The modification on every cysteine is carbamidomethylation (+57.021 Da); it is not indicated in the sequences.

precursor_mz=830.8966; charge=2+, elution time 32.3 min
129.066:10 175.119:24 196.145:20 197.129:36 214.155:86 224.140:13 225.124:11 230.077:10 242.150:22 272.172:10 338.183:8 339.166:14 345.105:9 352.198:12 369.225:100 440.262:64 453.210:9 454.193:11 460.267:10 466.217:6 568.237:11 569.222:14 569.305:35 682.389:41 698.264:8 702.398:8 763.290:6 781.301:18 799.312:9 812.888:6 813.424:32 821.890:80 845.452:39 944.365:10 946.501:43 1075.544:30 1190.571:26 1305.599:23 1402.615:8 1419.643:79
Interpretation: QINDDETYLEAPPR, 99%
PTMs: none
Precursor error: +2.8 ppm
Intensity explained: 84%
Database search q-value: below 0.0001
Source protein: Outer membrane protein assembly factor BamC (bamC, A0A6L9JHH5)
Residues whose order the peaks leave open: Q1-I2
Peak identities: 175.12 y_1, 214.16 a_2, 224.14 b_2-H2O, 225.12 b_2-NH3, 230.08 internal ND, 242.15 b_2, 272.17 y_2, 338.18 b_3-H2O, 339.17 b_3-NH3, 345.11 internal NDD, 352.20 y_3-NH3, 369.23 y_3, 440.26 y_4, 453.21 b_4-H2O, 454.19 b_4-NH3, 568.24 b_5-H2O, 569.22 b_5-NH3, 569.31 y_5, 682.39 y_6, 698.26 b_6-NH3, 799.31 b_7-NH3, 821.89 parent-H2O^2+, 845.45 y_7, 946.50 y_8, 1075.54 y_9, 1190.57 y_10, 1305.60 y_11, 1402.62 y_12-NH3, 1419.64 y_12

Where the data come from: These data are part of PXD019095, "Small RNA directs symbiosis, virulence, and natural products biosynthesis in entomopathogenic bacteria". Sample origin: Photorhabdus laumondii. Proteins were cut into peptides with trypsin. Tandem mass spectra were obtained on Q Exactive.